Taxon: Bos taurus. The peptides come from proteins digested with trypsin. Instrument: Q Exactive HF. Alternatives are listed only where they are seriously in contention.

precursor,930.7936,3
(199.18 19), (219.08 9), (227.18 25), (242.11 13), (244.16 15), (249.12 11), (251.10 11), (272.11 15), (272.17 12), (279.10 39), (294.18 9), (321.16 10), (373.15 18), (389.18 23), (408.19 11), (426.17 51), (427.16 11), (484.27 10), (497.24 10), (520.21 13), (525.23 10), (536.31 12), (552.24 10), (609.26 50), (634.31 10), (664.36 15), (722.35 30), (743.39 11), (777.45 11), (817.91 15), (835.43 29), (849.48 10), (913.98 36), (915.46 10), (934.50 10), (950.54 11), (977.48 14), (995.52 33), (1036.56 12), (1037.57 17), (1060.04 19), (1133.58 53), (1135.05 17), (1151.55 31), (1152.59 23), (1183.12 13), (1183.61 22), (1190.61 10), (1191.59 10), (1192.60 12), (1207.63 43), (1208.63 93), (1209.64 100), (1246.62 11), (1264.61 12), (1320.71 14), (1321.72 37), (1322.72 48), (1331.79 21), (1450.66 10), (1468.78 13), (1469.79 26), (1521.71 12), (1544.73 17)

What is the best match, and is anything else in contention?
{"YDFVFEYPRPVMPNTVLIGGSSC[+71.0371]K": "99%"}

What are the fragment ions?
251.10: a2
279.10: b2
321.16: y2
408.19: y3
426.17: b3
484.27: int(RPVM)
497.24: a4
525.23: b4
552.24: y5
609.26: y6
722.35: y7
835.43: y8
913.98: y17^2
934.50: y9
995.52: y18^2
1060.04: y19^2
1133.58: y20^2
1183.12: y21^2
1183.61: y21^2 isotope
1544.73: b12

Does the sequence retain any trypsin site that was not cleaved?
None were missed.